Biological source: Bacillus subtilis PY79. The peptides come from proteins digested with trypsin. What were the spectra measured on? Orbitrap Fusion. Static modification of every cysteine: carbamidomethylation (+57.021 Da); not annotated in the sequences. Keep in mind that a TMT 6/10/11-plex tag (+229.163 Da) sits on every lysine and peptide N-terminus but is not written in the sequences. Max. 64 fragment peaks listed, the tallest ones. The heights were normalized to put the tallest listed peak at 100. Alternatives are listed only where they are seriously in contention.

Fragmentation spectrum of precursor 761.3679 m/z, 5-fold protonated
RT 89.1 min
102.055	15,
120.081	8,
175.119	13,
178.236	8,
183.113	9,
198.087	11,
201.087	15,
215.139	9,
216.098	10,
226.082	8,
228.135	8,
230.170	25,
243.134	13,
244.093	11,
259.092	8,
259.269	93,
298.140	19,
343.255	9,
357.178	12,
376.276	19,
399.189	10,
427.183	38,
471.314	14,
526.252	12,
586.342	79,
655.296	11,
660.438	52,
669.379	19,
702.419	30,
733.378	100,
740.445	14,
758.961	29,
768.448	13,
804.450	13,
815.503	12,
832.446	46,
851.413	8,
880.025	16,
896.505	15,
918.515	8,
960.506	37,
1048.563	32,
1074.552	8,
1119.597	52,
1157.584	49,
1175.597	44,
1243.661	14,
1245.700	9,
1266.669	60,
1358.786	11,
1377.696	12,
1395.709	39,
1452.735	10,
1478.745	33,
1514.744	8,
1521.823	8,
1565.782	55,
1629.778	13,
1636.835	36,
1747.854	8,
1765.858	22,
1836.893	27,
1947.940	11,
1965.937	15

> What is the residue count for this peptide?
Residue count: 29.

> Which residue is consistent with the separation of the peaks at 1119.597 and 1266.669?
It works out to 147.072, which fits phenylalanine (F) (residue mass 147.068).

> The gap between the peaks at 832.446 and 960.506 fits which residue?
They sit 128.060 apart, and that matches glutamine (Q) (residue mass 128.059).

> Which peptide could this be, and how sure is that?
LQDM[Oxidation]VQNTIENIEEAEASM[Oxidation]EFASGEDKQR
Confidence: 99%
Next best: none

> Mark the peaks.
102.055 immonium E
120.081 immonium F
175.119 y1
198.087 int. NT-18
201.087 int. EA
215.139 int. TI
216.098 int. NT
228.135 int. VQ
230.170 tag ion
243.134 int. IE
244.093 int. QD
259.092 int. EE
343.255 b1
357.178 int. IEN
471.314 b2
586.342 b3
660.438 y3
669.379 b4-64
733.378 b4
768.448 b5-64
804.450 a5
832.446 b5
896.505 b6-64
960.506 b6
1048.563 y7
1074.552 b7
1119.597 y8
1157.584 b8-18
1175.597 b8
1266.669 y9
1377.696 y10-18
1395.709 y10
1478.745 y11-64
1514.744 b11-17
1565.782 y12-64
1629.778 y12
1765.858 y14-64
1836.893 y15-64
1965.937 y16-64

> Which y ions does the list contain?
y1, y3, y7, y8, y9, y10 and y12.